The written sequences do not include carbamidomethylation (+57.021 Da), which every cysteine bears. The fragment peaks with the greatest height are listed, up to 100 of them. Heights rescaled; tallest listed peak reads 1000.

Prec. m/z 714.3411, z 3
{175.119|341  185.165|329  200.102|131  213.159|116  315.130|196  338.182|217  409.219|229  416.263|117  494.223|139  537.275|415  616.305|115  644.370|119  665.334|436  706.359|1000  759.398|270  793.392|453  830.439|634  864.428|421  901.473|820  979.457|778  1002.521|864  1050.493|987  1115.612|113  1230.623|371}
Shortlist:
1. VLCATAMGSTVADAQQQAYR, very strong
Modified residues: only the fixed ones
Molecular formula: C88H145N27O31S2
Calculated monoisotopic mass: 2140.0041 Da
Error: -1.2 ppm
Bonds covered: 11 of 19
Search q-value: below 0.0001
Organism: Pseudomonas putida
Interpreted peaks:
175.12  y(1)
185.17  a(2)
200.10  internal AQ
213.16  b(2)
315.13  internal DAQ
338.18  y(2)
409.22  y(3)
537.28  y(4)
616.31  b(6)
665.33  y(5)
793.39  y(6)
864.43  y(7)
979.46  y(8)
1050.49  y(9)

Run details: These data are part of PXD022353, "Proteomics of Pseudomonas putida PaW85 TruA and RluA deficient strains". The sample derives from Pseudomonas putida KT2440. The sample: strain: PaW85 (KT2440 isogenic); material: whole cells; genotype: rluA deletion; medium: M9 glucose + casamino acids; time: mid-log phase. Enzyme used for proteolysis: trypsin. Instrument for these spectra: LTQ Orbitrap XL.